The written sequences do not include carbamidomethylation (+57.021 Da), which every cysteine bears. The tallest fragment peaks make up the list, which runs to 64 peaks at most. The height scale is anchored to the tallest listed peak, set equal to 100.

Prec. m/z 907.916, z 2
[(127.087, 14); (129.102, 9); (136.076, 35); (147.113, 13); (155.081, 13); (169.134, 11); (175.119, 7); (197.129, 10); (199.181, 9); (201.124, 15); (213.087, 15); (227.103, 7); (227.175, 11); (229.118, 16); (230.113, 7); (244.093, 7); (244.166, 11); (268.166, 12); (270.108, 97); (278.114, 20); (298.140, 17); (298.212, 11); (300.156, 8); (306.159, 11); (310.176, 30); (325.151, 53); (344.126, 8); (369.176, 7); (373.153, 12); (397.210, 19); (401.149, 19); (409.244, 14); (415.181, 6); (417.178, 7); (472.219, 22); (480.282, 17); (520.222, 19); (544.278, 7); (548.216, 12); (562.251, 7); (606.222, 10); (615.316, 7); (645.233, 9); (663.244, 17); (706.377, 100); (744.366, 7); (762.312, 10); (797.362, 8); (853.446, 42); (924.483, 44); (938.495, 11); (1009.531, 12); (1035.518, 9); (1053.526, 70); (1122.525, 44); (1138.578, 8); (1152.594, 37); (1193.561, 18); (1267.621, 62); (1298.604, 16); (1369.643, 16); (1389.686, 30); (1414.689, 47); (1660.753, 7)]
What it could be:
  GPDMFDVEAFPEAVYK [99%]
Mods: none
Chemical formula: C84H119N17O26S
Calculated mass: 1813.8233 Da
Backbone bonds with an ion: 13 of 15
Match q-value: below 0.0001
Order taken from the database: G1-P2, P11-E12
Peak annotations:
[(127.087, 14) a2; (129.102, 9) y1-H2O; (136.076, 35) Y immonium; (147.113, 13) y1; (155.081, 13) b2; (169.134, 11) none; (175.119, 7) none; (197.129, 10) none; (199.181, 9) none; (201.124, 15) internal VE-CO; (213.087, 15) internal PD; (227.103, 7) internal PE; (227.175, 11) none; (229.118, 16) internal VE; (230.113, 7) none; (244.093, 7) none; (244.166, 11) none; (268.166, 12) none; (270.108, 97) b3; (278.114, 20) none; (298.140, 17) internal PEA; (298.212, 11) none; (300.156, 8) internal VEA; (306.159, 11) none; (310.176, 30) y2; (325.151, 53) none; (344.126, 8) internal PDM; (369.176, 7) none; (373.153, 12) a4; (397.210, 19) internal PEAV; (401.149, 19) b4; (409.244, 14) y3; (415.181, 6) internal DVEA; (417.178, 7) none; (472.219, 22) none; (480.282, 17) y4; (520.222, 19) a5; (544.278, 7) none; (548.216, 12) b5; (562.251, 7) none; (606.222, 10) internal PDMFD; (615.316, 7) none; (645.233, 9) b6-H2O; (663.244, 17) b6; (706.377, 100) y6; (744.366, 7) none; (762.312, 10) b7; (797.362, 8) none; (853.446, 42) y7; (924.483, 44) y8; (938.495, 11) none; (1009.531, 12) none; (1035.518, 9) y9-H2O; (1053.526, 70) y9; (1122.525, 44) none; (1138.578, 8) none; (1152.594, 37) y10; (1193.561, 18) none; (1267.621, 62) y11; (1298.604, 16) none; (1369.643, 16) none; (1389.686, 30) none; (1414.689, 47) y12; (1660.753, 7) y14]

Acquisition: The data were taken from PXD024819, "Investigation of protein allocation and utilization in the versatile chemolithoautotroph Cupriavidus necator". The sample was sourced from Cupriavidus necator H16. Bead-beating lysis in urea/TEAB, DTT reduction, chloroacetamide alkylation, Lys-C and trypsin digestion, SPE cleanup; nanoLC C18 (50 cm) 90 min gradient on Q Exactive HF, data-dependent top-8 acquisition, label-free. Recorded for this sample: strain: H16 (DSM 428); genome: GCA_000009285.2; material: whole cells; setting: chemostat steady state; medium: minimal medium, ammonium limitation (fructose carbon source); dilution rate: 0.20 per hour. Enzymatic digestion was performed using trypsin. Data were collected with HCD fragmentation on Q Exactive HF.